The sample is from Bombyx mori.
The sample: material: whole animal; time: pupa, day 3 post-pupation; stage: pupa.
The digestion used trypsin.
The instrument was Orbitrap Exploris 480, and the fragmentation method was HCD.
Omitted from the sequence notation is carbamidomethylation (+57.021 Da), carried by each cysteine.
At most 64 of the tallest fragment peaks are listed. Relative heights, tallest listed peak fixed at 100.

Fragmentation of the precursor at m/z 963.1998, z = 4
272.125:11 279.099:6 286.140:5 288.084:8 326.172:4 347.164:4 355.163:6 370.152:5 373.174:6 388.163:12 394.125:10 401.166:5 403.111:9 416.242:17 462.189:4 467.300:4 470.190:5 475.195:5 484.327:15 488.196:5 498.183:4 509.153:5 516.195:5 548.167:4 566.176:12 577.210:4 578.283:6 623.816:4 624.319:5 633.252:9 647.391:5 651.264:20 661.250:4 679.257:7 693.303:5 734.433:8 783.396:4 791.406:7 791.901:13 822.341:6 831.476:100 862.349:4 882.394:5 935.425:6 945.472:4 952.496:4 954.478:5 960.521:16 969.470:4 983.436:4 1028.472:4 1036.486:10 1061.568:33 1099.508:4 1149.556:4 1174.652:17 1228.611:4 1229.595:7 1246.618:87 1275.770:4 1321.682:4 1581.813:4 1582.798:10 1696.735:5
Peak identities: y4 = 484.327; y5 = 647.391; y7 = 831.476; y7++ = 416.242; y8 = 960.521; y9 = 1061.568; y10 = 1174.652; y17++ = 945.472; b3 = 388.163; b4 = 475.195; b7 = 862.349; y4-NH3 = 467.300; b3-H2O = 370.152
Sequence: NSWSSNWANEGYGWLHAPSNTCGVLTEPSYPVLR
Posterior probability: 90%
PTMs: only the fixed ones | Molecular formula: C172H245N47O53S | Precursor mass error: +1.5 ppm | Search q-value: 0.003 | Measured neutral mass: 3848.770 Da | Order not fixed by the main ion series: N1-W3, S5-W7, A8-A17, P18-V24, P28-S29, P31-R34